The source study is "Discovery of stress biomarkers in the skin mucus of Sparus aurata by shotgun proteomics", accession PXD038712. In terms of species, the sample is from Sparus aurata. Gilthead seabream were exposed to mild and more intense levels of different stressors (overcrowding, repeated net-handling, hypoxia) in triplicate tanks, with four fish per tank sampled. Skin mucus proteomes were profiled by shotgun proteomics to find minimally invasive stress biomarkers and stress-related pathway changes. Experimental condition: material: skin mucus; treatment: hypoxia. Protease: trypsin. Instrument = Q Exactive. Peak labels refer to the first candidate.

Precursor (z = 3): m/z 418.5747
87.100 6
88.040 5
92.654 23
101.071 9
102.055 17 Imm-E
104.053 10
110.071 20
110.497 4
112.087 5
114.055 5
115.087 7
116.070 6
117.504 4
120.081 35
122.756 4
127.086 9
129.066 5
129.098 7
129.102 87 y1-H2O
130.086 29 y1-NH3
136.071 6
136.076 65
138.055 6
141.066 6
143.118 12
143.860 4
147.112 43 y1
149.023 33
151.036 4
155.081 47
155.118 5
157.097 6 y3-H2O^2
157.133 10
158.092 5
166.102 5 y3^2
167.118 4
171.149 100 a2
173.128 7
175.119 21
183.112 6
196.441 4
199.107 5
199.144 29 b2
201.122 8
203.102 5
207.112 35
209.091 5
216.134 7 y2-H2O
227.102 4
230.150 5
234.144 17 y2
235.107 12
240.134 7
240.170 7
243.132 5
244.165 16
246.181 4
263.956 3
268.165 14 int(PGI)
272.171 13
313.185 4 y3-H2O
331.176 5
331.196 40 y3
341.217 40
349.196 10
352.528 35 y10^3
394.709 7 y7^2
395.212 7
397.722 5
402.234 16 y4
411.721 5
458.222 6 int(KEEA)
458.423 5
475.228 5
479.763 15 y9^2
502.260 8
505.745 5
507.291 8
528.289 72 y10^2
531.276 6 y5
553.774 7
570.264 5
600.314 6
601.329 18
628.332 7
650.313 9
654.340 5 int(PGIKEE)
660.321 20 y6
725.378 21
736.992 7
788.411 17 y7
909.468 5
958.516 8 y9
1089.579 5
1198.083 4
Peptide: VVPGIKEEAPSK
Probability correct: 0.99
PTMs: none | Chemical formula: C56H96N14O18 | Calculated mass: 1252.7027 Da | Precursor mass error: -0.3 ppm | Share of listed intensity explained: 45% | Bonds covered: 9 of 11 | Protein: MAGUK p55 scaffold protein 7a (MPP7, A0A671YN75) | Position in protein: 216-227 | Stretches of unproven order: G4-I5